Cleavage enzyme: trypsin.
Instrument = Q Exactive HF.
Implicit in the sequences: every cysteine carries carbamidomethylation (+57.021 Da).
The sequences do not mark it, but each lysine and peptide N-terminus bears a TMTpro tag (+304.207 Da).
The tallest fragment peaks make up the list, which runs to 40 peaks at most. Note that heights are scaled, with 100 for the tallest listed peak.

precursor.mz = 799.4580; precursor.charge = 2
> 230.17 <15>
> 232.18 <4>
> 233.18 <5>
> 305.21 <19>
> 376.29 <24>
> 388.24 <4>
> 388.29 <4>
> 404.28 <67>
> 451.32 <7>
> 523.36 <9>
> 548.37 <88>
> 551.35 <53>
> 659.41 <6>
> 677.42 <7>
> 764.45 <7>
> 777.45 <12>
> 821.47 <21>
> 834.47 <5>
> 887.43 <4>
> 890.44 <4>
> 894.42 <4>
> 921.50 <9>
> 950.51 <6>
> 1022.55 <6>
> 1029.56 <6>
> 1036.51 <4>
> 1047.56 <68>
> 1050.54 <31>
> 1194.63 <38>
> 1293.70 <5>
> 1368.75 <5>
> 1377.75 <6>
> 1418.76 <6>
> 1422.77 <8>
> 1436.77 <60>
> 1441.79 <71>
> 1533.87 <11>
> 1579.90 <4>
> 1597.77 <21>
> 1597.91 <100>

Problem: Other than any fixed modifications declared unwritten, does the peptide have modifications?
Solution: No modifications to list.

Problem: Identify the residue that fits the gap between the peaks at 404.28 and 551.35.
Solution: The observed gap, 147.07, agrees with the residue mass of phenylalanine (F), 147.07.

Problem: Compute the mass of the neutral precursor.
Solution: It comes to 1596.901 Da, via (m/z − 1.00728) × 2.

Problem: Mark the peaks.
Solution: 451.32: y1; 548.37: y2; 677.42: y3; 764.45: y4; 821.47: y5; 950.51: y6; 1047.56: y7; 1194.63: y8; 404.28: b1; 551.35: b2; 777.45: b4; 834.47: b5; 921.50: b6; 1050.54: b7; 659.41: y3-H2O; 1029.56: y7-H2O; 376.29: a1; 523.36: a2; 1022.55: a7; 1597.91: parent; 305.21: intact tag

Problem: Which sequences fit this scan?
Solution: VFPEGSEPK (confidence 99%)

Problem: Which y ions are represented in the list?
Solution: y1, y2, y3, y4, y5, y6, y7 and y8.

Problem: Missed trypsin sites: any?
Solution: No site was missed.

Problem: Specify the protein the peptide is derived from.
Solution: Ubiquitin thioesterase OTUB1 (Otub1, B2RYG6), residues 248 to 256; it is shared, with other genes numbering 1.